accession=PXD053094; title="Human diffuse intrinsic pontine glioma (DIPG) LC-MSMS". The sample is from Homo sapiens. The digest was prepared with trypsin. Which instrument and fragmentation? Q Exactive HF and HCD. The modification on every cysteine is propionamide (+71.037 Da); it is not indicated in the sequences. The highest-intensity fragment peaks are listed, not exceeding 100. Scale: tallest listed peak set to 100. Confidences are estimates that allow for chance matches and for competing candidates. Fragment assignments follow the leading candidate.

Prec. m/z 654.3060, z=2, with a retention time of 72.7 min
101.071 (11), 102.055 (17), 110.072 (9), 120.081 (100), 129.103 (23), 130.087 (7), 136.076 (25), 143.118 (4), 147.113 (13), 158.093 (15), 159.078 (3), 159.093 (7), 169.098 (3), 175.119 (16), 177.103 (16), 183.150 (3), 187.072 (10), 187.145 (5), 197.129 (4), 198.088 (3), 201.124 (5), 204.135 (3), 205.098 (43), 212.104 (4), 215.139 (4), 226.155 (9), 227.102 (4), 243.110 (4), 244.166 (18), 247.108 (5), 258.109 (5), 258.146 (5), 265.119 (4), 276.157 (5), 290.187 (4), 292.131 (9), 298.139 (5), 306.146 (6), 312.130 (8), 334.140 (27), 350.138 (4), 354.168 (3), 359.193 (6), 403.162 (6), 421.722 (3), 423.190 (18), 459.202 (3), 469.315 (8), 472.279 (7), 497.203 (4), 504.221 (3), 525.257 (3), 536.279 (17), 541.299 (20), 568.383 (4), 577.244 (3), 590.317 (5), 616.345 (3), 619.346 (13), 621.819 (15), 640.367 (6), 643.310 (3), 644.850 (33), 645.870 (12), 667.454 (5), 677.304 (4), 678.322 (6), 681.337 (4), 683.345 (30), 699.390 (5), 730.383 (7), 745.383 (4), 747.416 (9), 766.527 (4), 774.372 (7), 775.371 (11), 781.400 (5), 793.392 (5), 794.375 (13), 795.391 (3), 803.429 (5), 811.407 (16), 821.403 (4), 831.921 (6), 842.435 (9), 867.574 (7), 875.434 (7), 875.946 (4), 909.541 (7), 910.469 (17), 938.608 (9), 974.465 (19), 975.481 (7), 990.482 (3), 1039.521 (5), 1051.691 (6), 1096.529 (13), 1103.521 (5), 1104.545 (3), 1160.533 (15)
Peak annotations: 147.113 [y1 +K]; 276.157 [y2 +E]; 423.190 [y3 +M[+15.9949]]; 536.279 [y4 +L]; 683.345 [y5 +F]; 811.407 [y6 +Q]; 974.465 [y7 +Y]; 1103.521 [y8 +E]; 1160.533 [y9 +G]; 205.098 [b2 +FG]; 334.140 [b3 +E]; 497.203 [b4 +Y]; 129.103 [y1-H2O]; 130.087 [y1-NH3]; 258.146 [y2-H2O]; 359.193 [y3-CH4SO]; 472.279 [y4-CH4SO]; 619.346 [y5-CH4SO]; 793.392 [y6-H2O]; 794.375 [y6-NH3]; 910.469 [y7-CH4SO]; 1096.529 [y9-CH4SO]; 177.103 [a2]; 306.146 [a3]; 159.078 [internal-GE-CO]; 187.072 [internal-GE]; 292.131 [internal-YQ]; 350.138 [internal-GEY]; 101.071 [Imm-Q]; 102.055 [Imm-E]; 120.081 [Imm-F]; 136.076 [Imm-Y]
What it could be: {"FGEYQFLM[+15.9949]EK": "99%"}
Formula: C61H86N12O18S; Error: +5.4 ppm; From protein: TRAF-interacting protein with FHA domain-containing protein A (TIFA, Q96CG3); Residues: 119-128; Observed mass: 1306.597 Da; Stretches of unproven order: none